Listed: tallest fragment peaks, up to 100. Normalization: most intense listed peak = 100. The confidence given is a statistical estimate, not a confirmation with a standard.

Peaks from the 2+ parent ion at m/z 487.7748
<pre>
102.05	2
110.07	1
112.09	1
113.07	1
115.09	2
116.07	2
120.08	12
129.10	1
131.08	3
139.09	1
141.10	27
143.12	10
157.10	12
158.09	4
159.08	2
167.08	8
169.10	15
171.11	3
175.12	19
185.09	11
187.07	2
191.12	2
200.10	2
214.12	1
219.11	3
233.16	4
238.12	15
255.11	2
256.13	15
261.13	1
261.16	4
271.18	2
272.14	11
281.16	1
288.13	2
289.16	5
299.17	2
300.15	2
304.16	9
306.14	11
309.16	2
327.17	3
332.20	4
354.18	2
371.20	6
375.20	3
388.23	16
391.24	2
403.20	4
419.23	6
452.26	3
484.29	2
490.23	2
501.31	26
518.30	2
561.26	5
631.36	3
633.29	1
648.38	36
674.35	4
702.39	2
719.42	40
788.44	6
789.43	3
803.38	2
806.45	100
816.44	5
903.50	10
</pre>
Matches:
1. APSAFLVNR (0.99)
Theoretical neutral mass: 973.5345 Da
Mass error: +0.5 ppm
Intensity explained: 86%
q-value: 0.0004
Species: Haloferax volcanii
Precursor neutral mass: 973.535 Da
Fragment assignments: immonium R-NH3 112.09, immonium F 120.08, int SA-CO 131.08, a(2)+ 141.10, int PS-CO 157.10, y(1)-NH3+ 158.09, int SA 159.08, int PS-H2O 167.08, b(2)+ 169.10, y(1)+ 175.12, int PS 185.09, int AF-CO 191.12, int VN 214.12, int AF 219.11, int FL-CO 233.16, b(3)-H2O+ 238.12, b(3)+ 256.13, int FL 261.16, y(2)-NH3+ 272.14, int SAF-H2O 288.13, y(2)+ 289.16, int SAF 306.14, b(4)-H2O+ 309.16, b(4)+ 327.17, int AFL 332.20, y(3)-NH3+ 371.20, y(3)+ 388.23, int PSAF 403.20, int SAFL 419.23, y(8)++ 452.26, y(4)-NH3+ 484.29, y(4)+ 501.31, y(5)-NH3+ 631.36, y(5)+ 648.38, y(6)-NH3+ 702.39, y(6)+ 719.42, y(7)-H2O+ 788.44, y(7)-NH3+ 789.43, y(7)+ 806.45, y(8)+ 903.50

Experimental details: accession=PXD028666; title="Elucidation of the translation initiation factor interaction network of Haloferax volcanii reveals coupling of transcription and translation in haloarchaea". The sample is from Haloferax volcanii. Nickel-chelating Sepharose affinity eluates dialyzed, trypsin digested, C18 desalted; nanoLC on 50 cm C18 column, Orbitrap Velos Pro, data-dependent CID or HCD MS/MS; Proteome Discoverer SEQUEST search. Sample conditions: material: cytoplasmic extract, nickel affinity eluate; extract: His6-tag co-affinity isolation, tryptic digest. Cleavage enzyme: trypsin. The peptide ions were fragmented by HCD; the mass spectrometer was LTQ Orbitrap Velos.